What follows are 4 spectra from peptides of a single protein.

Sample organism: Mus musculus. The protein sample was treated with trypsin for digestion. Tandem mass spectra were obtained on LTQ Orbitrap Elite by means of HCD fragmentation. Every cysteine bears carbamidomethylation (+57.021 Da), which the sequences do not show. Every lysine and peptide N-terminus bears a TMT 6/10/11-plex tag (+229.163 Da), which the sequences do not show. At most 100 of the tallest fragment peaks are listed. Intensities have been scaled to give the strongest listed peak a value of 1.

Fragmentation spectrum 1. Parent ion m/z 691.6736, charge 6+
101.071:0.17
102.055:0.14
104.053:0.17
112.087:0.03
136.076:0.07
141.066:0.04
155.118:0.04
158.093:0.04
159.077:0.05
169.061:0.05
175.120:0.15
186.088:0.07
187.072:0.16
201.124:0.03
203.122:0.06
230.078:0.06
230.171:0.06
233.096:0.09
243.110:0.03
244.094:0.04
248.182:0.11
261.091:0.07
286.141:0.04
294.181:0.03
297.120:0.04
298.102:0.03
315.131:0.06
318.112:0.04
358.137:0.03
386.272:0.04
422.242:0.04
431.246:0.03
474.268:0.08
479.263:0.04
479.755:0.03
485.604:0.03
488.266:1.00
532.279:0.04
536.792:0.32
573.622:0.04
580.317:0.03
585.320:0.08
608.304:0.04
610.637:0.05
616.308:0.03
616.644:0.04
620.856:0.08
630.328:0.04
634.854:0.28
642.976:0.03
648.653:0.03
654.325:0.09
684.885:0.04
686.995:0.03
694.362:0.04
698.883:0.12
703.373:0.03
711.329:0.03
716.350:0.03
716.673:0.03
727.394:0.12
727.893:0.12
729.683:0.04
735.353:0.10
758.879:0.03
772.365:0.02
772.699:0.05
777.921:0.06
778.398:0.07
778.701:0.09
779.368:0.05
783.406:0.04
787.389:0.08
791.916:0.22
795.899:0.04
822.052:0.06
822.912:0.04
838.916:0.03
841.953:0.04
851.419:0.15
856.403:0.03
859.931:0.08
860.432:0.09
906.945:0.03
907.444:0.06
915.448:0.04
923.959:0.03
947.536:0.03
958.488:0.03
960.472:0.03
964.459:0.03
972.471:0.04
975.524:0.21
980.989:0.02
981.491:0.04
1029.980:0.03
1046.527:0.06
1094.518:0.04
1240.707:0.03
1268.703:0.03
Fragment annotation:
175.12 y1
711.33 y5
532.28 y8^2
795.90 y13^2
859.93 y15^2
573.62 y15^3
923.96 y16^2
616.31 y16^3
980.99 y17^2
654.33 y17^3
716.35 y19^3
735.35 y20^3
822.05 y22^3
386.27 b1
431.25 b5^2
975.52 b6
488.27 b6^2
536.79 b7^2
585.32 b8^2
1268.70 b9
634.85 b9^2
698.88 b10^2
727.39 b11^2
791.92 b12^2
158.09 y1-NH3
1046.53 y8-NH3
630.33 y10-NH3^2
694.36 y11-NH3^2
758.88 y12-NH3^2
787.39 y13-NH3^2
822.91 y14-NH3^2
851.42 y15-NH3^2
915.45 y16-NH3^2
972.47 y17-NH3^2
1029.98 y18-NH3^2
422.24 b5-H2O^2
958.49 b6-NH3
479.26 b6-H2O^2
479.76 b6-NH3^2
783.41 b12-NH3^2
947.54 a6
1240.71 a9
159.08 int GE-CO
169.06 int GE-H2O
186.09 int QG
187.07 int GE
230.08 int DN
233.10 int ME-CO
243.11 int NQ
244.09 int GAD
261.09 int ME
286.14 int GEV
294.18 int PPV
297.12 int QGE-H2O
315.13 int QGE
318.11 int MEG
358.14 int DNQ
608.30 int PPVQGE
101.07 immonium Q
102.06 immonium E
104.05 immonium M
112.09 immonium R-NH3
136.08 immonium Y
230.17 whole tag
616.64 y16^3 iso1
727.89 b11^2 iso1
860.43 y15^2 iso1
981.49 y17^2 iso1
Putative IDs:
1. RPQYSNPPVQGEVMEGADNQGAGEQGRPVRQNMYR	near certain

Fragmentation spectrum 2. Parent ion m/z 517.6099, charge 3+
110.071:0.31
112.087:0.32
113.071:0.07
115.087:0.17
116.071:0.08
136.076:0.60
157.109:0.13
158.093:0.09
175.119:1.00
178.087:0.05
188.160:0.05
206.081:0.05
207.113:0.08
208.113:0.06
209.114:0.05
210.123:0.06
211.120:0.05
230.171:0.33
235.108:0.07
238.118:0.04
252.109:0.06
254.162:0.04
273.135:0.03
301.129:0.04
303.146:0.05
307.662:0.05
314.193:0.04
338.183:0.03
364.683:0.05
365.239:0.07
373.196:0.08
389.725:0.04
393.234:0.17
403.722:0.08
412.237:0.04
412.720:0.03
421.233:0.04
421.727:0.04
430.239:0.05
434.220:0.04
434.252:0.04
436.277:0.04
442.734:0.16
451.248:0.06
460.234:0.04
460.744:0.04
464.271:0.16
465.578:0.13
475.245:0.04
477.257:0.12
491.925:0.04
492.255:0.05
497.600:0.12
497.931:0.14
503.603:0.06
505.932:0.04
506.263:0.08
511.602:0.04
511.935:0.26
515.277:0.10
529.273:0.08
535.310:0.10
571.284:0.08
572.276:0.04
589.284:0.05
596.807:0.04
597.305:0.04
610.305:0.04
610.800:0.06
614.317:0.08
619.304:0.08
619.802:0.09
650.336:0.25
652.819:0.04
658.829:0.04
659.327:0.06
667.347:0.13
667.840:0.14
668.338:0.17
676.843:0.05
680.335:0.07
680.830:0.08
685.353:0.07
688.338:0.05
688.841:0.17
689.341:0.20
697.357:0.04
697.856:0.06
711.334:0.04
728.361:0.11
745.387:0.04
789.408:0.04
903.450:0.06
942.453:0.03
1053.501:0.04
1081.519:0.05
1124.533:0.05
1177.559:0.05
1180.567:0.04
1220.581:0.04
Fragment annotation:
175.12 y1
745.39 y5
373.20 y5^2
451.25 y6^2
393.23 b1
464.27 b2
535.31 b3
650.34 b4
403.72 b5^2
460.74 b6^2
529.27 b7^2
610.80 b8^2
157.11 y1-H2O
158.09 y1-NH3
314.19 y2-NH3
477.26 y3-NH3
614.32 y4-NH3
307.66 y4-NH3^2
728.36 y5-NH3
364.68 y5-NH3^2
442.73 y6-NH3^2
571.28 y9-NH3^2
789.41 b5-NH3
903.45 b6-NH3
365.24 a1
436.28 a2
511.60 precursor-H2O^3
511.94 precursor-NH3^3
252.11 int NH
273.14 int HY-CO
301.13 int HY
110.07 immonium H
112.09 immonium R-NH3
136.08 immonium Y
230.17 whole tag
Putative IDs:
1. YAADRNHYRR	near certain

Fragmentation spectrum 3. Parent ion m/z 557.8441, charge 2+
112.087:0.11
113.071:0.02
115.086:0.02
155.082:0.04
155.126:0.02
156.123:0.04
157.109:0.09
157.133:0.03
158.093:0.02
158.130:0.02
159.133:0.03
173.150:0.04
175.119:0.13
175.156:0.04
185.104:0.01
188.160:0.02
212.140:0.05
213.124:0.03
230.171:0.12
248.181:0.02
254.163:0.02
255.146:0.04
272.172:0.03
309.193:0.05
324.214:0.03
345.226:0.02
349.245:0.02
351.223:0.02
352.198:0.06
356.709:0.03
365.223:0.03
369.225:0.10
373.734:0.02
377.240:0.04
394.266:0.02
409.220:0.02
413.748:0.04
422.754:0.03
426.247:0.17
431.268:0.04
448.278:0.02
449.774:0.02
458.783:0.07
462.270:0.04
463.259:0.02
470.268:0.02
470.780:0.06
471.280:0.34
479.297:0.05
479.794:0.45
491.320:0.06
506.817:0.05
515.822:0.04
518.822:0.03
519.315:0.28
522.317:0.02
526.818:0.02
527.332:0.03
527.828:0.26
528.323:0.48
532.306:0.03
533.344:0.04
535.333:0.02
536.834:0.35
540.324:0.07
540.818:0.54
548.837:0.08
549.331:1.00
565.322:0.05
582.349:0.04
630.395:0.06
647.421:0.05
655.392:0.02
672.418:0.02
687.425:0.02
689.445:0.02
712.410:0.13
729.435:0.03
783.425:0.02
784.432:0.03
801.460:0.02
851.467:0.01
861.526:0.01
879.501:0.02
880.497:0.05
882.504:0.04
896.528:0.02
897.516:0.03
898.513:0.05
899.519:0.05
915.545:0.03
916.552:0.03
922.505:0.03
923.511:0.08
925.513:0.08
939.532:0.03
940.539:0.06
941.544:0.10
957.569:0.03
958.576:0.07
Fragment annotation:
175.12 y1
272.17 y2
369.23 y3
426.25 y4
582.35 y5
377.24 b1
533.34 b2
689.45 b3
373.73 b4^2
157.11 y1-H2O
158.09 y1-NH3
254.16 y2-H2O
255.15 y2-NH3
352.20 y3-NH3
409.22 y4-NH3
565.32 y5-NH3
672.42 b3-NH3
729.44 b4-NH3
365.22 b4-NH3^2
413.75 b5-NH3^2
462.27 b6-NH3^2
349.25 a1
548.84 precursor-H2O^2
549.33 precursor-NH3^2
112.09 immonium R-NH3
230.17 whole tag
Putative IDs:
1. FRRGPPR	near certain

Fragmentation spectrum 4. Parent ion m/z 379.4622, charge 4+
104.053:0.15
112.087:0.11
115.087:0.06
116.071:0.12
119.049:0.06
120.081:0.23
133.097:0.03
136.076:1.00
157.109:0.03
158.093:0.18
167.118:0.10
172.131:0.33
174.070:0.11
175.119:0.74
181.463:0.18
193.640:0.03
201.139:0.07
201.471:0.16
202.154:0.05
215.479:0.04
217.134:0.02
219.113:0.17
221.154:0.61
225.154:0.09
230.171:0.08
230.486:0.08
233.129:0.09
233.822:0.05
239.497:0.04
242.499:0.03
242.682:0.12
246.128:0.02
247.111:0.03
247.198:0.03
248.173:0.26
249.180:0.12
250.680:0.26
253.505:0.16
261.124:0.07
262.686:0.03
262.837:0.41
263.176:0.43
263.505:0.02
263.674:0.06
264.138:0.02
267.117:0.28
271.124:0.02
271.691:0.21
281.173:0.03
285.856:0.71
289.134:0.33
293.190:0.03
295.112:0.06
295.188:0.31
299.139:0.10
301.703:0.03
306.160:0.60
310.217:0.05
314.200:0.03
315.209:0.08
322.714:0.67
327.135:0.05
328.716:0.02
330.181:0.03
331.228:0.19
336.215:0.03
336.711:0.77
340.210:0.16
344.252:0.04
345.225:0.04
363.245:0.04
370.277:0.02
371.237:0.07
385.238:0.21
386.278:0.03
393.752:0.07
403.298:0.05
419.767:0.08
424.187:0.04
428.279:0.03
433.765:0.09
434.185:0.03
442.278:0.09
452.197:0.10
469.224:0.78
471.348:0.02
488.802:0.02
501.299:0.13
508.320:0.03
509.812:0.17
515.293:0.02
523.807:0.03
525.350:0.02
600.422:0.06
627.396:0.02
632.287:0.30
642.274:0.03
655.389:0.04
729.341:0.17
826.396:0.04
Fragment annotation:
175.12 y1
306.16 y2
469.22 y3
632.29 y4
729.34 y5
826.40 y6
193.64 b1^2
271.69 b2^2
181.46 b2^3
345.23 b3^2
230.49 b3^3
393.75 b4^2
262.84 b4^3
442.28 b5^2
295.19 b5^3
523.81 b6^2
157.11 y1-H2O
158.09 y1-NH3
289.13 y2-NH3
452.20 y3-NH3
525.35 b2-NH3
262.69 b2-H2O^2
263.18 b2-NH3^2
336.71 b3-NH3^2
385.24 b4-NH3^2
433.77 b5-NH3^2
515.29 b6-NH3^2
233.13 int PY-CO
261.12 int PY
267.12 int YM-CO
295.11 int YM
299.14 int YY-CO
327.14 int YY
424.19 int PYY
104.05 immonium M
112.09 immonium R-NH3
120.08 immonium F
136.08 immonium Y
230.17 whole tag
Putative IDs:
1. RRFPPYYMR	near certain

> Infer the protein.
Y-box-binding protein 1 (Ybx1, P62960).

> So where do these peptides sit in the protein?
YAADRNHYRR (136-145), RRFPPYYMR (189-197), RPQYSNPPVQGEVMEGADNQGAGEQGRPVRQNMYR (203-237), FRRGPPR (243-249).

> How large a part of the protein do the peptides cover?
61 of the 322 residues, or 19%.